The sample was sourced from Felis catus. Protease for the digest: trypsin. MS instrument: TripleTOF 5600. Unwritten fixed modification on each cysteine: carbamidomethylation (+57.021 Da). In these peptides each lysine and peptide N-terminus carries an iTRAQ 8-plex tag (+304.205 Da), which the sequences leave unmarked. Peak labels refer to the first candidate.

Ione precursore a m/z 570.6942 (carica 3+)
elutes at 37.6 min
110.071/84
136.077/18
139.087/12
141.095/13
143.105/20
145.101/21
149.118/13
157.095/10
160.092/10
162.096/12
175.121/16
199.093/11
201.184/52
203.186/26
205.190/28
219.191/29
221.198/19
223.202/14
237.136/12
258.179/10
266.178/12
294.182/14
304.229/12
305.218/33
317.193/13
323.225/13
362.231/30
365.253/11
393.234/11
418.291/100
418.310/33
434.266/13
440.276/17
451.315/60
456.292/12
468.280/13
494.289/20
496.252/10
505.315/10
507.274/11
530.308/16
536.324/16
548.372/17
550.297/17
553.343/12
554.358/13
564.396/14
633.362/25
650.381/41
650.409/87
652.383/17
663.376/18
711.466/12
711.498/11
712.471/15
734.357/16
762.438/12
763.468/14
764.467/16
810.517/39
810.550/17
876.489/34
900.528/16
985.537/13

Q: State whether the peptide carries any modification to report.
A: No modifications to list.

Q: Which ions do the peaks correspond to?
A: [(175.121, "y1 +R"), (456.292, "y4 +PAL"), (553.343, "y5 +P"), (650.409, "y6 +P"), (763.468, "y7 +L"), (900.528, "y8 +H"), (418.291, "b1 +L"), (711.466, "b4 +PPV"), (810.550, "b5 +V"), (536.324, "y5-NH3"), (633.362, "y6-NH3"), (317.193, "y6-NH3++"), (294.182, "PPV internal"), (530.308, "PPVVH internal"), (110.071, "imm H")]

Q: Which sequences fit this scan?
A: LPPVVHLPPPALR 99%

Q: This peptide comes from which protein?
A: Myosin XVIIIA (MYO18A, A0ABI8AKE7), residues 207 to 219.

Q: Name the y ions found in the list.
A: y1, y4, y5, y6, y7 and y8.